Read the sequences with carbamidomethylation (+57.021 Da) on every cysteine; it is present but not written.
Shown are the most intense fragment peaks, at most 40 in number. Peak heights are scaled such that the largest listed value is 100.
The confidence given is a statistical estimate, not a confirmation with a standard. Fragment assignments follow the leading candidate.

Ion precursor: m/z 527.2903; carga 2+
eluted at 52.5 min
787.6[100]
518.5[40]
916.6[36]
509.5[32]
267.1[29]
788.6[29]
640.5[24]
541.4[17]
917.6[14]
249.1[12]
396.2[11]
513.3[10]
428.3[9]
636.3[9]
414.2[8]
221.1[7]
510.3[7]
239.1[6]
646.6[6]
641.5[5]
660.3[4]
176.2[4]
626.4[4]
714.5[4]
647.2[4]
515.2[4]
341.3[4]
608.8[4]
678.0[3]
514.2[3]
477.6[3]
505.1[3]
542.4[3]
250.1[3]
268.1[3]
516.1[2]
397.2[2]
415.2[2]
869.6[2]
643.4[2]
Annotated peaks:
m/z 239.1: a2
m/z 249.1: b2-H2O
m/z 267.1: b2
m/z 341.3: y3
m/z 396.2: b3-H2O
m/z 414.2: b3
m/z 415.2: b3 isotope
m/z 428.3: y4
m/z 513.3: b4
m/z 514.2: b4 isotope
m/z 518.5: p-H2O^2+
m/z 541.4: y5
m/z 542.4: y5 isotope
m/z 626.4: b5
m/z 640.5: y6
m/z 641.5: y6 isotope
m/z 787.6: y7
m/z 788.6: y7 isotope
m/z 869.6: b8
m/z 916.6: y8
m/z 917.6: y8 isotope
Match: HEFVLSGVR(+10)
Match confidence: secure
Elemental formula: C41[13C]6H74N10[15N]4O13
Organism: Staphylococcus aureus
Measured neutral mass: 1052.566 Da

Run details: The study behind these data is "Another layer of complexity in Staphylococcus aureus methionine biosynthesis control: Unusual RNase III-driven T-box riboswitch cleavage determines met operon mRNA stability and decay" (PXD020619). Biological source: Staphylococcus aureus subsp. aureus str. Newman. The proteins had been digested by trypsin. Fragmentation: CID. Expect fragment mass errors of up to 0.5 m/z.